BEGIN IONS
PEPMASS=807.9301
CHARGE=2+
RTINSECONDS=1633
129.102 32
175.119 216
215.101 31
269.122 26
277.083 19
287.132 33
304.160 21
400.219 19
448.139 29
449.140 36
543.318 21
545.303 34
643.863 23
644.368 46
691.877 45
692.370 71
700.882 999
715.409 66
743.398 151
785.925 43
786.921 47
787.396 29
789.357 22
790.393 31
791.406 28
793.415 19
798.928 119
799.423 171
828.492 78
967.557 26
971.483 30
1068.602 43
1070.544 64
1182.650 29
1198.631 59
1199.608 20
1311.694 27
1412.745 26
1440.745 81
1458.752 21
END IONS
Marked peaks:
* 175.119 = y1
* 215.101 = b2
* 287.132 = y2-NH3
* 304.160 = y2
* 400.219 = y3-NH3
* 543.318 = y9²⁺
* 545.303 = y4
* 643.863 = y11²⁺
* 644.368 = y5
* 691.877 = y12-H2O²⁺
* 692.370 = y12-NH3²⁺
* 700.882 = y12²⁺
* 715.409 = y6
* 798.928 = prec-H2O²⁺
* 799.423 = prec-NH3²⁺
* 828.492 = y7
* 967.557 = y8-NH3
* 971.483 = b9
* 1068.602 = y9-NH3
* 1070.544 = b10
* 1182.650 = y10-NH3
* 1198.631 = b11
* 1311.694 = b12
* 1412.745 = a13
* 1440.745 = b13
Putative peptide: VDNSNTRLAVQIER
Match confidence: 0.99
Modifications: none | Monoisotopic mass: 1613.8485 Da | Precursor mass error: -1.8 ppm | Share of listed intensity explained: 81% | Order not fixed by the main ion series: V1-D2, S4-N5, T6-R7

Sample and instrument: Experimental condition: run type: standard. Fragmentation | HCD. The peptides are synthetic standards.